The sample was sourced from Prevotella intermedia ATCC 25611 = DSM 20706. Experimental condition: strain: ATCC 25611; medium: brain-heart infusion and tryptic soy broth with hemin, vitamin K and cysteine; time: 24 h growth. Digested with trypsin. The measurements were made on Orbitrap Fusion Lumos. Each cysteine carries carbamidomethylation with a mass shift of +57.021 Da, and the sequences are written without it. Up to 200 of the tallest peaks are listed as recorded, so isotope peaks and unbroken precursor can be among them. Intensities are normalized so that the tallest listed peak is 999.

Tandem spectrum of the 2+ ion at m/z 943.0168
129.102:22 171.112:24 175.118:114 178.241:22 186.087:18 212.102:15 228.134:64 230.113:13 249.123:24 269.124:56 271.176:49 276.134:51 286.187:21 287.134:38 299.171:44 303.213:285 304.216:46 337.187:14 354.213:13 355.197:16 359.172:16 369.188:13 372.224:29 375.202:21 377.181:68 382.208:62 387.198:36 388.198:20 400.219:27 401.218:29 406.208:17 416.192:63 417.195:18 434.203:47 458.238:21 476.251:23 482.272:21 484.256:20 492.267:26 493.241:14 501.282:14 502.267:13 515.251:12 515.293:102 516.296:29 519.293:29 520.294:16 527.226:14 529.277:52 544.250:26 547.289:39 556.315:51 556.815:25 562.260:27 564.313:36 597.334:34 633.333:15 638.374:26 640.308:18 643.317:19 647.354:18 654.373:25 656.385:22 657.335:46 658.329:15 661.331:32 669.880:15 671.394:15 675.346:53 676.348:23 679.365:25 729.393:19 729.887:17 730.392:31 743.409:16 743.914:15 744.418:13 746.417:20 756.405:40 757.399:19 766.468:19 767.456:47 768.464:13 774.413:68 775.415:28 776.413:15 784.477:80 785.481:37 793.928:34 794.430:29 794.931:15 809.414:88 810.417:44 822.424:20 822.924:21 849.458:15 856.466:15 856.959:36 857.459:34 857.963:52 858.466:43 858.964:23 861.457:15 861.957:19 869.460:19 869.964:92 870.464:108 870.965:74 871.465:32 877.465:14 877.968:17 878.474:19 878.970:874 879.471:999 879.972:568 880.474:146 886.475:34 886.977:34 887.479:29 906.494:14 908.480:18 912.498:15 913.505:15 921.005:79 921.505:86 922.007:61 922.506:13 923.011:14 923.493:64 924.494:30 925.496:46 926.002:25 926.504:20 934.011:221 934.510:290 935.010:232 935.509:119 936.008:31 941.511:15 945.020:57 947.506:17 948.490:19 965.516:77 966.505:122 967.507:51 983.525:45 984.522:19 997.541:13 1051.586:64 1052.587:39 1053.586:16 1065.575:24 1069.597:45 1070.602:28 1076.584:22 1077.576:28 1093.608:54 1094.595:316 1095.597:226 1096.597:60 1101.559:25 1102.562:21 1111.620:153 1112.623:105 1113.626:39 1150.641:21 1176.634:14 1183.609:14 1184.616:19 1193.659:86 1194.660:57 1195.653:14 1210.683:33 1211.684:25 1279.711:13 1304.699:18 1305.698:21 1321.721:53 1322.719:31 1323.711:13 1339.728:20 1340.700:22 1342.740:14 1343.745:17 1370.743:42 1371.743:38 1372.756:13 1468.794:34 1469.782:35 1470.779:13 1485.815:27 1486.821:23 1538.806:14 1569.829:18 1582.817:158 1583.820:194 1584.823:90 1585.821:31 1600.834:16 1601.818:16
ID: IGGATFQVPTEIRPDRK (0.99)
Modified residues: none
Calculated mass: 1884.0217 Da
Precursor error: -1.4 ppm
Explained intensity: 52%
Backbone bonds with an ion: 13 of 16
Neutral mass: 1884.019 Da
Peak identities: 129.102 -> y1-H2O | 171.112 -> b2 | 186.087 -> GGA internal | 212.102 -> GAT-H2O internal | 228.134 -> b3 | 230.113 -> GAT internal | 249.123 -> TF internal | 271.176 -> a4 | 276.134 -> FQ internal | 286.187 -> y2-NH3 | 287.134 -> GGAT internal | 299.171 -> b4 | 303.213 -> y2 | 304.216 -> y2 isotope | 359.172 -> TFQ-H2O internal | 369.188 -> RPD internal | 372.224 -> a5 | 375.202 -> FQV internal | 377.181 -> TFQ internal | 382.208 -> b5-H2O | 400.219 -> b5 | 401.218 -> y3-NH3 | 476.251 -> TFQV internal | 482.272 -> IRPD internal | 515.293 -> y4 | 516.296 -> y4 isotope | 519.293 -> a6 | 520.294 -> a6 isotope | 529.277 -> b6-H2O | 547.289 -> b6 | 556.315 -> y9++ | 556.815 -> y9++ isotope | 597.334 -> y10-NH3++ | 647.354 -> a7 | 654.373 -> y5-NH3 | 657.335 -> b7-H2O | 669.880 -> y11++ | 671.394 -> y5 | 675.346 -> b7 | 676.348 -> b7 isotope | 743.409 -> y12++ | 743.914 -> y12++ isotope | 744.418 -> y12++ 2nd isotope | 746.417 -> a8 | 756.405 -> b8-H2O | 766.468 -> y6-H2O | 767.456 -> y6-NH3 | 768.464 -> y6-NH3 isotope | 774.413 -> b8 | 775.415 -> b8 isotope | 776.413 -> b8 2nd isotope | 784.477 -> y6 | 785.481 -> y6 isotope | 793.928 -> y13++ | 794.430 -> y13++ isotope | 794.931 -> y13++ 2nd isotope | 849.458 -> y15-NH3++ | 857.963 -> y15++ | 858.466 -> y15++ isotope | 858.964 -> y15++ 2nd isotope | 861.457 -> b16-NH3++ | 861.957 -> b16-NH3++ isotope | 869.964 -> b16++ | 870.464 -> b16++ isotope | 870.965 -> b16++ 2nd isotope | 871.465 -> b16++ 3rd isotope | 877.465 -> y16-H2O++ | 877.968 -> y16-NH3++ | 878.474 -> y16-NH3++ isotope | 886.475 -> y16++ | 886.977 -> y16++ isotope | 887.479 -> y16++ 2nd isotope | 934.011 -> prec-H2O++ | 934.510 -> prec-NH3++ | 935.010 -> prec-NH3++ isotope | 935.509 -> prec-NH3++ 2nd isotope | 936.008 -> prec-NH3++ 3rd isotope | 997.541 -> y8-NH3 | 1093.608 -> y9-H2O | 1094.595 -> y9-NH3 | 1095.597 -> y9-NH3 isotope | 1096.597 -> y9-NH3 2nd isotope | 1101.559 -> b11 | 1102.562 -> b11 isotope | 1111.620 -> y9 | 1112.623 -> y9 isotope | 1113.626 -> y9 2nd isotope | 1193.659 -> y10-NH3 | 1194.660 -> y10-NH3 isotope | 1210.683 -> y10 | 1211.684 -> y10 isotope | 1321.721 -> y11-NH3 | 1322.719 -> y11-NH3 isotope | 1323.711 -> y11-NH3 2nd isotope | 1342.740 -> a13 | 1343.745 -> a13 isotope | 1370.743 -> b13 | 1371.743 -> b13 isotope | 1372.756 -> b13 2nd isotope | 1468.794 -> y12-NH3 | 1485.815 -> y12 | 1486.821 -> y12 isotope | 1569.829 -> y13-NH3 | 1582.817 -> b15 | 1583.820 -> b15 isotope | 1584.823 -> b15 2nd isotope | 1585.821 -> b15 3rd isotope